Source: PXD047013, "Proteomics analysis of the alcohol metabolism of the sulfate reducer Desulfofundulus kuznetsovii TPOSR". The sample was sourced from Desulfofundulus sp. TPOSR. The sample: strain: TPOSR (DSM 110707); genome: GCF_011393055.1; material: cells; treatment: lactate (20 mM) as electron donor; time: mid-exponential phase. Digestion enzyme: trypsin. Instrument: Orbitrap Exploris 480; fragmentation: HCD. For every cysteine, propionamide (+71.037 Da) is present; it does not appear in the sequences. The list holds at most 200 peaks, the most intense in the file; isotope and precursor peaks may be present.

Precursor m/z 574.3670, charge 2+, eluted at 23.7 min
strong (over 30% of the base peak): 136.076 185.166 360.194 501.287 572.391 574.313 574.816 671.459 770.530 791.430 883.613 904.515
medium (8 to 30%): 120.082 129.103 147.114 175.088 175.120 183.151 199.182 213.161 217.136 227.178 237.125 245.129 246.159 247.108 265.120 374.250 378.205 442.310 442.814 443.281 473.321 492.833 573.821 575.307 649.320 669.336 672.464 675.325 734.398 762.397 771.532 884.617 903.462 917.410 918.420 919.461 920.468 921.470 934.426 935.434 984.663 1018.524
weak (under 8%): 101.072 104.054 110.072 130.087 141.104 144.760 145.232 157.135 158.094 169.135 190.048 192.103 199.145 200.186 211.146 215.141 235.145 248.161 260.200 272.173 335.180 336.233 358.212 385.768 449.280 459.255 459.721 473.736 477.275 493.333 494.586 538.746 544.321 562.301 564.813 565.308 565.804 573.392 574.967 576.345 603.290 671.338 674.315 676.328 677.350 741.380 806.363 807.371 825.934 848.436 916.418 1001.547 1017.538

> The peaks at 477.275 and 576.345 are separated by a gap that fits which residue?
The gap comes to 99.070. The residue that fits is valine (V), residue mass 99.068.

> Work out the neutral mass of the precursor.
1146.719 Da, the result of (m/z minus 1.00728) times 2.

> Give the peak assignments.
y1	175.120
y3	374.250
y4	473.321
y5	572.391
y6	671.459
y6^2	336.233
y7	770.530
y7^2	385.768
y8	883.613
y8^2	442.310
y9	984.663
y9^2	492.833
b2	265.120
b3	378.205
b4	477.275
b5	576.345
y1-17	158.094
b2-18	247.108
b3-18	360.194
a2	237.125
a4	449.280
int. LV-28	185.166
int. VV	199.145
int. LV	213.161
int. TL	215.141
immonium Y	136.076
y8^2 iso1	442.814
y9^2 iso1	493.333
y5 iso1	573.392
y6 iso1	672.464
y7 iso1	771.532
y8 iso1	884.617

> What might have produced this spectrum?
YTLVVVVAKR (very strong)